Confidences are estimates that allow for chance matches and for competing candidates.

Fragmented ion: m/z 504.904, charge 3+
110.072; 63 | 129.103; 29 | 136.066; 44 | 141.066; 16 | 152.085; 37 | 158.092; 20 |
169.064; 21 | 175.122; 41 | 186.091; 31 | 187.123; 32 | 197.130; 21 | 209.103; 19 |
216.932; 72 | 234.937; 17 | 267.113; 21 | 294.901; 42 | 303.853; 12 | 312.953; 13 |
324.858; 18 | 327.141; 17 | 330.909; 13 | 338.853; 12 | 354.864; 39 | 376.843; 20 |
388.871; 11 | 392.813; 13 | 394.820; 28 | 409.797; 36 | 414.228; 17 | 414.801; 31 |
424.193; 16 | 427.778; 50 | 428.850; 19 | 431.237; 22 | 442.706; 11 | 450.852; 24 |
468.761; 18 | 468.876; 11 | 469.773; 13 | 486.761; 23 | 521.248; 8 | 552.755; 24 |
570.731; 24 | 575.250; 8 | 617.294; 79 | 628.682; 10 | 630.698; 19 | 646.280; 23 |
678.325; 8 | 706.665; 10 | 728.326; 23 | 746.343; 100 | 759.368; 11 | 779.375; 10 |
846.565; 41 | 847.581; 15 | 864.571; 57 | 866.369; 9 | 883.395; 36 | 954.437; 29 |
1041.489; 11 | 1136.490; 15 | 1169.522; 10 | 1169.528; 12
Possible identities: {"LTEGASAHEGENAAR": "confident"}
Mods: none
Chemical formula: C60H97N21O25
Explained intensity: 29%
Cleavages seen: 8 of 14
Precursor neutral mass: 1511.690 Da
Order not shown by the fragments: L1-E3, G4-A5, G10-E11, N12-A14
Annotation: 175.122 -> y_1 +R; 431.237 -> y_4 +NAA; 617.294 -> y_6 +GE; 746.343 -> y_7 +E; 883.395 -> y_8 +H; 954.437 -> y_9 +A; 1041.489 -> y_10 +S; 521.248 -> y_10^2+; 1169.528 -> y_12 +GA; 158.092 -> y_1-NH3; 728.326 -> y_7-H2O; 866.369 -> y_8-NH3; 197.130 -> b_2-H2O; 110.072 -> imm. H

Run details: Sample organism: Corynebacterium glutamicum ATCC 13032. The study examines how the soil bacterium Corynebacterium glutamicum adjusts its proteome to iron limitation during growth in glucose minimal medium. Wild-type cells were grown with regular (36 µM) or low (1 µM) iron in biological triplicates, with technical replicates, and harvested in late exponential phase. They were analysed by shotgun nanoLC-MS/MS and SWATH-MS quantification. Sample details: strain: ATCC 13032; genotype: wild type; material: cells; medium: glucose minimal medium; time: late exponential phase; treatment: regular iron; dose: 36 µM iron. Protease used: trypsin. The peptides were measured on TripleTOF 6600.